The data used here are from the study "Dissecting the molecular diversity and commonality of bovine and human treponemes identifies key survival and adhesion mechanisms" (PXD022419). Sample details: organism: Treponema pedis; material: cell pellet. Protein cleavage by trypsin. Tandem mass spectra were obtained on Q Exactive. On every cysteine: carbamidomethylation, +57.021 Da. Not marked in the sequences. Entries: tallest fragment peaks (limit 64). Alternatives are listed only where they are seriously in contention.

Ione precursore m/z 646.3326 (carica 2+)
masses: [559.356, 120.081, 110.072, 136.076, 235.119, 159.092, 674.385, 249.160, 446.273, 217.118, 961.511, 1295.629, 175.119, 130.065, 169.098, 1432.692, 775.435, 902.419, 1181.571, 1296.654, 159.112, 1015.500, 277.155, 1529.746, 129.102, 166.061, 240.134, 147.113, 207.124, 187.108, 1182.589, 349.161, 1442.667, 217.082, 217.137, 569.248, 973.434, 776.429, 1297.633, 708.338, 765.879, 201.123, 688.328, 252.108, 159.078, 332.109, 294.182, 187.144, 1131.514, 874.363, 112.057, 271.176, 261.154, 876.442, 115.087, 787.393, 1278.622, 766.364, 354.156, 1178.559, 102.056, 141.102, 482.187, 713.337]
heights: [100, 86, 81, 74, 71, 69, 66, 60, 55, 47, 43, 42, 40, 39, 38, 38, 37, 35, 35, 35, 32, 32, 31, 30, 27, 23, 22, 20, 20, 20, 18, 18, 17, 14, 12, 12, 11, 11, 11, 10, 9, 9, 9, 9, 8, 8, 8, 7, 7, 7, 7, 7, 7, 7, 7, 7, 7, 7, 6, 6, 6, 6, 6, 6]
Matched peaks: Imm-F 120.081, Imm-Y 136.076, a2 249.160, y8 902.419, y9 1015.500, b2 277.155, y1-H2O 129.102, y1 147.113, y6 688.328, y2 294.182, y7 787.393, y10 1178.559
Interpretation: IYIDVSSGYFK
P(correct): 99%
Calculated monoisotopic mass: 1290.6496 Da
Precursor mass error: +0.8 ppm
Matched intensity: 24%
From protein: Polysaccharide deacetylase (TPE_0306, S5ZJS2)
Precursor neutral mass: 1290.651 Da
Order not fixed by the main ion series: S6-Y9
Probable co-eluting peptide: VSAFPHNGYWTDIGTIR (3+), giving y1 175.119, b2 187.108, y4 446.273, y5 559.356, y8 961.511, y11 1295.629, y12 1432.692, y13 1529.746